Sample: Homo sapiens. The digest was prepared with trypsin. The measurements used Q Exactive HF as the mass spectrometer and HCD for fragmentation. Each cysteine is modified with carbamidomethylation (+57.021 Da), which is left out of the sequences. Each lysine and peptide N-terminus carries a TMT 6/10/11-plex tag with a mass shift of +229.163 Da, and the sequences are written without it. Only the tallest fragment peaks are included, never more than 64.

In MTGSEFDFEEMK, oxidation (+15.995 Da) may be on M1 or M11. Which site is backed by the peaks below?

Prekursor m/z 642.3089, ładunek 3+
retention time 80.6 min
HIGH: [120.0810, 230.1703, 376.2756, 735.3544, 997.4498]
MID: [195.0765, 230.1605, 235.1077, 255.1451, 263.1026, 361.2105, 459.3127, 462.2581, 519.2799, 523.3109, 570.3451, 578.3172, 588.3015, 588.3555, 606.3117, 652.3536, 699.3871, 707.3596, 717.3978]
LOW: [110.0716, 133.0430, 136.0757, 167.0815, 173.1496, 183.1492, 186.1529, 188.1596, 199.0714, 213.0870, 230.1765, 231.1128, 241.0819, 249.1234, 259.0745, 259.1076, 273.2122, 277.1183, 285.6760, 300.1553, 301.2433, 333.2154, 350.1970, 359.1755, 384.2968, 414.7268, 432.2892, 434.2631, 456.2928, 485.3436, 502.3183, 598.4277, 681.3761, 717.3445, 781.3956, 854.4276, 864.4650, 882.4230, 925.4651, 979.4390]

Localization to M11 is in line with b4 at 606.3117, b5 at 735.3544 and b7 at 997.4498; localization to M1 is not. The modification is on M11: MTGSEFDFEEM[+15.9949]K.

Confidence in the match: 0.99
Fragment annotation:
  120.0810 F immonium
  735.3544 b5
  230.1703 whole tag
  997.4498 b7
  376.2756 y1
  459.3127 y2-CH4SO
  588.3555 y3-CH4SO
  606.3117 b4
  707.3596 a5
  361.2105 b1
  519.2799 b3
  235.1077 int(FD-CO)
  717.3978 y4-CH4SO
  263.1026 int(FD)
  523.3109 y2
  588.3015 b4-H2O
  462.2581 b2
  578.3172 a4
  652.3536 y3
  333.2154 a1
  249.1234 int(EF-CO)
  882.4230 b6
  717.3445 b5-H2O
  277.1183 int(EF)
  854.4276 a6
  864.4650 y5-CH4SO
  979.4390 b7-H2O
  259.1076 int(EF-H2O)
  434.2631 a2
  781.3956 y4